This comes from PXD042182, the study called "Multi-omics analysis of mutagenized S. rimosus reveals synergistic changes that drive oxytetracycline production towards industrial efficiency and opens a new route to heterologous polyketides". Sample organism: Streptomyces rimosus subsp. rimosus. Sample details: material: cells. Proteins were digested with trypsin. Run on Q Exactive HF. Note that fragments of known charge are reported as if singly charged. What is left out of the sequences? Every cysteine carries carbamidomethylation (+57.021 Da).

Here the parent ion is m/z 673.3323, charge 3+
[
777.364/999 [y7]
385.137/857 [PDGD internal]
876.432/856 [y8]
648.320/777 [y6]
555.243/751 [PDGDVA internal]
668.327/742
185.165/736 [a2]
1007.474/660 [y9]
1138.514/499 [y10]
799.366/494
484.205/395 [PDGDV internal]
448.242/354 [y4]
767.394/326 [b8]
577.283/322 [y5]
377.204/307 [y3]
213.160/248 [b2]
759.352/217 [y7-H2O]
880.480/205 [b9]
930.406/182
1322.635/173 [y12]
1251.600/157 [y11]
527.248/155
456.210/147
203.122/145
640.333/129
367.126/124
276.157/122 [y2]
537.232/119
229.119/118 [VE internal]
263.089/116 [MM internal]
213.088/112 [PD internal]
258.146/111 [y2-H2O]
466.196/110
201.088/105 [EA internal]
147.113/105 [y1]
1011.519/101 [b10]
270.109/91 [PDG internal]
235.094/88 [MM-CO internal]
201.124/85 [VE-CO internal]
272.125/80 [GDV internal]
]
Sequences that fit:
- VLPDGDVAIMMVEAEATEK (prob. 0.99)
Molecular formula: C86H144N20O31S2
Monoisotopic mass: 2016.9748 Da
Error: +0.1 ppm
Share of listed intensity explained: 81%
Source protein: Polyribonucleotide nucleotidyltransferase (pnp, A0ABY3YWZ8)
Residues: 190-208
Measured neutral mass: 2016.975 Da
Residues the ladder does not order: V1-L2, P3-V7